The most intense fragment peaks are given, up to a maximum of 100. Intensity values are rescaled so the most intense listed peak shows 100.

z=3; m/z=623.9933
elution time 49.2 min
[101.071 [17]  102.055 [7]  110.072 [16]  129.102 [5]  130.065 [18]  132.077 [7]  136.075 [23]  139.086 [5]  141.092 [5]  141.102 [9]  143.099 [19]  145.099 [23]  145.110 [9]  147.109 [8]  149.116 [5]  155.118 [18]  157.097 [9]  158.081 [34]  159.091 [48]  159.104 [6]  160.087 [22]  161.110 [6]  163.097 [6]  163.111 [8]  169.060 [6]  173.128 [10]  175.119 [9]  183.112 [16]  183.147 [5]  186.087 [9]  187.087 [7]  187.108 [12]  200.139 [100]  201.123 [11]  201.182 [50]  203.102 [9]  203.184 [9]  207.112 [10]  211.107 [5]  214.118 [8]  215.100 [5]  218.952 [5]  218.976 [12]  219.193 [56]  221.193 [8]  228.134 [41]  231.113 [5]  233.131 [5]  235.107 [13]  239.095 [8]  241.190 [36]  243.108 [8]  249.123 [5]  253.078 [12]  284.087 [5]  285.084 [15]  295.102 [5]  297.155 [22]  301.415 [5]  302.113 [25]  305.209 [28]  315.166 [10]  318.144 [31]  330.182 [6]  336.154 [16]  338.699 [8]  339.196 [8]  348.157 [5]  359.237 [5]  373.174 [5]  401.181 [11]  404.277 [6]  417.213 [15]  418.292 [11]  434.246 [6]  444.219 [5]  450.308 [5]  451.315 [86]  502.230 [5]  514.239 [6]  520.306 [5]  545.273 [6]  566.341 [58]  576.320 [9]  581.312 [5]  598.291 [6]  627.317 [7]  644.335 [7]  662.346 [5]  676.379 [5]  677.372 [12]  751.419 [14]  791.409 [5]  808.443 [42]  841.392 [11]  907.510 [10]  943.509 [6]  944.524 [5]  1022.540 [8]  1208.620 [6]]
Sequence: NISFTVWDVGGQDK(+304.21) (99%)
Modified residues: an iTRAQ 8-plex tag on K14 | Chemical formula: C77[13C]7H128N21[15N]O26 | Calculated mass: 1868.9575 Da | Observed mass: 1868.958 Da | Residues whose order the peaks leave open: N1-I2, F4-V6, G11-Q12
Peak labels: 200.139 -> a2 | 451.315 -> y1 | 566.341 -> y2 | 159.091 -> imm. W | 808.443 -> y5 | 228.134 -> b2 | 318.144 -> internal-SFT-H2O | 305.209 -> tag ion | 297.155 -> b3-H2O | 101.071 -> imm. Q | 336.154 -> internal-SFT | 751.419 -> y4 | 677.372 -> y3-NH3 | 401.181 -> internal-VWD | 315.166 -> b3 | 907.510 -> y6 | 1022.540 -> y7 | 243.108 -> internal-GGQ | 339.196 -> y3-NH3^2+ | 214.118 -> internal-VGG | 338.699 -> y3-H2O^2+ | 644.335 -> b6-H2O | 545.273 -> b5-H2O | 1208.620 -> y8 | 791.409 -> y5-NH3 | 444.219 -> b4-H2O | 211.107 -> b2-NH3 | 662.346 -> b6 | 502.230 -> internal-TVWD

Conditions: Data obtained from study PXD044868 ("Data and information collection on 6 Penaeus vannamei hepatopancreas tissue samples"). Taxonomy: Penaeus vannamei. Recorded for this sample: material: hepatopancreas; treatment: white spot syndrome virus infection; time: 12 h post infection. The peptides come from proteins digested with trypsin. Mass spectrometer: Q Exactive HF.